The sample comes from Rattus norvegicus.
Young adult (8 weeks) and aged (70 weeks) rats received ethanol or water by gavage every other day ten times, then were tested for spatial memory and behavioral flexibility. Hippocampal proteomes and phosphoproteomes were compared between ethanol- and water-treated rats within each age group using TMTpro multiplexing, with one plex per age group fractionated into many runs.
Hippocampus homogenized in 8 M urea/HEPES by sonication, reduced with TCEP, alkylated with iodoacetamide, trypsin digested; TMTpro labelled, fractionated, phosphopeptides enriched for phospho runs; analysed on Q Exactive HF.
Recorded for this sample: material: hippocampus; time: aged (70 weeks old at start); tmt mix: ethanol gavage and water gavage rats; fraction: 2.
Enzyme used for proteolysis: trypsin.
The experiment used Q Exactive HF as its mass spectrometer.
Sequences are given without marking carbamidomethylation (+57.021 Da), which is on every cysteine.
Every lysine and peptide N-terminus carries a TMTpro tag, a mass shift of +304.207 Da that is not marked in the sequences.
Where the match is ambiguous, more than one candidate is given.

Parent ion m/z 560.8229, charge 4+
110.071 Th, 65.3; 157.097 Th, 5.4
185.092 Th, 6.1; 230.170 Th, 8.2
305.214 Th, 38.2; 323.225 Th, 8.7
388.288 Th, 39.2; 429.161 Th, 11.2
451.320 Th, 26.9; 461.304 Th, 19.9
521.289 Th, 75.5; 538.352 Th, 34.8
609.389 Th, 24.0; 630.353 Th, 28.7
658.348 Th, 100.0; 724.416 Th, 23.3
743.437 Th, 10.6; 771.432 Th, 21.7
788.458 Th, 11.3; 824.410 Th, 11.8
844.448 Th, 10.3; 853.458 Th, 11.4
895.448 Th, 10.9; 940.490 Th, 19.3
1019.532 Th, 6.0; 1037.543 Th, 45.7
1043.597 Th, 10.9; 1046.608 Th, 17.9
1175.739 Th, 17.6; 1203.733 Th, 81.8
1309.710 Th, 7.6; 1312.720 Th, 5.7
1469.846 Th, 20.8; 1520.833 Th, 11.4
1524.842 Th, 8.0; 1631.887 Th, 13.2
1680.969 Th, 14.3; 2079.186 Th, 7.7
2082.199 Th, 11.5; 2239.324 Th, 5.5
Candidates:
1) TDHLKPSEDASK 0.99
Molecular formula: C79[13C]21H165N19[15N]6O31 | Calculated monoisotopic mass: 2239.2630 Da | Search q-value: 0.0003 | Protein match: Testis expressed 2 (Tex2, G3V9L1) | Location: 366-377 | Measured neutral mass: 2239.262 Da
Fragment matches:
110.071 Th, 65.3 imm H; 157.097 Th, 5.4 internal PS-CO
185.092 Th, 6.1 internal PS; 230.170 Th, 8.2 ?
305.214 Th, 38.2 intact tag; 323.225 Th, 8.7 ?
388.288 Th, 39.2 ?; 429.161 Th, 11.2 internal PSED
451.320 Th, 26.9 y1; 461.304 Th, 19.9 ?
521.289 Th, 75.5 b2; 538.352 Th, 34.8 y2
609.389 Th, 24.0 y3; 630.353 Th, 28.7 a3
658.348 Th, 100.0 b3; 724.416 Th, 23.3 y4
743.437 Th, 10.6 a4; 771.432 Th, 21.7 b4
788.458 Th, 11.3 ?; 824.410 Th, 11.8 ?
844.448 Th, 10.3 ?; 853.458 Th, 11.4 y5
895.448 Th, 10.9 ?; 940.490 Th, 19.3 y6
1019.532 Th, 6.0 y7-H2O; 1037.543 Th, 45.7 y7
1043.597 Th, 10.9 ?; 1046.608 Th, 17.9 ?
1175.739 Th, 17.6 a5; 1203.733 Th, 81.8 b5
1309.710 Th, 7.6 ?; 1312.720 Th, 5.7 ?
1469.846 Th, 20.8 y8; 1520.833 Th, 11.4 ?
1524.842 Th, 8.0 ?; 1631.887 Th, 13.2 b9
1680.969 Th, 14.3 ?; 2079.186 Th, 7.7 ?
2082.199 Th, 11.5 ?; 2239.324 Th, 5.5 ?